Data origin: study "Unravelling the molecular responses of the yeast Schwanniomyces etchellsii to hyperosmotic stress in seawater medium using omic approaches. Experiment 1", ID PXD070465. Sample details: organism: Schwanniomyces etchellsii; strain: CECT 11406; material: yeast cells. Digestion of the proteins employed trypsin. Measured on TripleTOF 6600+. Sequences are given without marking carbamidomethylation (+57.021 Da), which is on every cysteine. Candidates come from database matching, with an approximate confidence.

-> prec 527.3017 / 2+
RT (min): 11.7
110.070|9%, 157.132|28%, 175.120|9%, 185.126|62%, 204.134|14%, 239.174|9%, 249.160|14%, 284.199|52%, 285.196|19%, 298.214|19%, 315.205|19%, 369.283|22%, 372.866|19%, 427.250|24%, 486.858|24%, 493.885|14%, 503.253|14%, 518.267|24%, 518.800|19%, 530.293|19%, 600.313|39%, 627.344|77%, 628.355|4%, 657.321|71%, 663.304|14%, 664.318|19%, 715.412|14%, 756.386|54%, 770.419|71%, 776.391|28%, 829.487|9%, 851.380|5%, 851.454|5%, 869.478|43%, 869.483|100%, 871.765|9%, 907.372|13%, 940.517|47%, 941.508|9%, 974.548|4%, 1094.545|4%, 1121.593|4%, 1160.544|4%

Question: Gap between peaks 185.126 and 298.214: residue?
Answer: The spacing comes out at 113.088. That corresponds to leucine or isoleucine (L/I), residue mass 113.084.

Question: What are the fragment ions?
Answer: 627.344: y6, 185.126: b2, 756.386: y7, 940.517: y9, 869.478: y8, 157.132: a2, 427.250: b4, 298.214: b3, 315.205: y3, 530.293: y5, 851.454: y8-H2O

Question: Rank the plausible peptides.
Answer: IAIEPTNPAK [near certain, 99%]

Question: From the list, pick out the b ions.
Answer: b2, b3 and b4.